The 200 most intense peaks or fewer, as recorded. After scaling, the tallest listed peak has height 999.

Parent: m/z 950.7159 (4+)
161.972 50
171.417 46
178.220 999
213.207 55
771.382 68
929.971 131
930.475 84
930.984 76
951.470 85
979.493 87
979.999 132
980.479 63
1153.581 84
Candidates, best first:
* FQSSAVM(ox)ALQEASEAYLVGLFEDTNLC(cam)AIHAK(gg)R [uncertain]
Precursor neutral mass: 3798.834 Da
Marked peaks: 980.00 y16++ M+1; 929.97 y15++; 979.49 y16++; 930.48 y15++ M+1; 930.98 y15++ M+2; 771.38 y12++

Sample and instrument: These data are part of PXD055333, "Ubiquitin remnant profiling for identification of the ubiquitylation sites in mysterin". Organism: Homo sapiens. Recorded for this sample: strain: HEK293T; material: cells; genotype: mysterin wild type overexpression; extract: K-ε-GG ubiquitin remnant peptide enrichment. Proteins were digested with trypsin. The fragmentation method was HCD, and the measurements were made on Orbitrap Fusion Lumos.